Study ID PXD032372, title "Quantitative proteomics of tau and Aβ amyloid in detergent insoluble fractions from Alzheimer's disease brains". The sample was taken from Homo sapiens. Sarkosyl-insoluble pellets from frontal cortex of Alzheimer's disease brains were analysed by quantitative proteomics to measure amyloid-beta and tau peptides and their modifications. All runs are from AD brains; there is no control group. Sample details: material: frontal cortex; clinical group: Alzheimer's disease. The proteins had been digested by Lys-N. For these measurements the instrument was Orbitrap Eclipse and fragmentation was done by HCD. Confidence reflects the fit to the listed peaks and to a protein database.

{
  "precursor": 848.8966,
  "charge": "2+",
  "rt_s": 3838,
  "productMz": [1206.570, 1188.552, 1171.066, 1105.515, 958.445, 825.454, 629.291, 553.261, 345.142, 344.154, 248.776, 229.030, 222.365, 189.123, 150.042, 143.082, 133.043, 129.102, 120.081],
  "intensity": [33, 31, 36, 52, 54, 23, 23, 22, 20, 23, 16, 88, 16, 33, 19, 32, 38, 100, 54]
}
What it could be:
- KNQLEESEFTC[+57.0215]AAAV 0.90
Molecular formula: C71H113N19O27S; Calculated mass: 1695.7774 Da; Precursor mass error: +0.7 ppm; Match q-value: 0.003; Protein: Unconventional myosin-XVIIIa (MYO18A, Q92614); Organism: Homo sapiens
Labelled peaks: y2 at 189.123, b8 at 958.445, b9 at 1105.515, b9(2+) at 553.261, b10 at 1206.570, b10-H2O at 1188.552, imm F at 120.081, imm C(cam) at 133.043